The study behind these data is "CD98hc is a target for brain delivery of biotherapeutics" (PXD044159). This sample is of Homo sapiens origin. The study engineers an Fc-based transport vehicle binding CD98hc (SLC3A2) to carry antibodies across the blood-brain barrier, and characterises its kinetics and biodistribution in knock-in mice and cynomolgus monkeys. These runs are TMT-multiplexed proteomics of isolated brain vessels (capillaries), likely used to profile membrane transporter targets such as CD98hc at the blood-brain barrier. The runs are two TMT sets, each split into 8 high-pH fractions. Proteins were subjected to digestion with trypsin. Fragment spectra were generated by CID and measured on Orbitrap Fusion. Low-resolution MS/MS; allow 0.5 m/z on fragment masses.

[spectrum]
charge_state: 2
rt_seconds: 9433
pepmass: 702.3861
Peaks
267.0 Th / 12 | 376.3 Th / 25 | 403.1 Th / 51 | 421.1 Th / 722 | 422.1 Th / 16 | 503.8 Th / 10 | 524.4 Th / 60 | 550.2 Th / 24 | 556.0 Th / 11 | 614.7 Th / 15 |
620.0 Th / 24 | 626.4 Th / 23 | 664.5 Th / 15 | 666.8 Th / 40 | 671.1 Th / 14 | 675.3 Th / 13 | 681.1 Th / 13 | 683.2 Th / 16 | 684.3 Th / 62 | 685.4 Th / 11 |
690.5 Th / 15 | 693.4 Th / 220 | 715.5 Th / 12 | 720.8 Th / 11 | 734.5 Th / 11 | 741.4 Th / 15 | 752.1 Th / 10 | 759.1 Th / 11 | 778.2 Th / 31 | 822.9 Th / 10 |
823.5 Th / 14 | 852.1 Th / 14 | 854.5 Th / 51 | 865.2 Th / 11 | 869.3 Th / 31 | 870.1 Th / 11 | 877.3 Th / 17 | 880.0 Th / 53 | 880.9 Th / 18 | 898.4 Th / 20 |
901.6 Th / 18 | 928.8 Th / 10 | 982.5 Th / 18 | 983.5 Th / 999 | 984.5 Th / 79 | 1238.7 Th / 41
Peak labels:
mz,ion
421.1,y4+
550.2,y5+ +E
778.2,y7+ +DL
626.4,b4+
741.4,b5+ +D
854.5,b6+ +L
983.5,b7+ +E
1238.7,b10+ +PGT
403.1,y4-H2O+
693.4,precursor-H2O++
422.1,y4+ 13C
984.5,b7+ 13C
Sequences that fit:
1) [TMT6plex]-AILVDLEPGTM[Oxidation], fairly high
PTMs: a TMT 6/10/11-plex tag on the N-terminus and oxidation on M11
Molecular formula: C59[13C]4H107N12[15N]O20S
Explained intensity: 78%
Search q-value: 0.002
Specificity: one end was not made by the enzyme
Residues the ladder does not order: A1-V4, P8-T10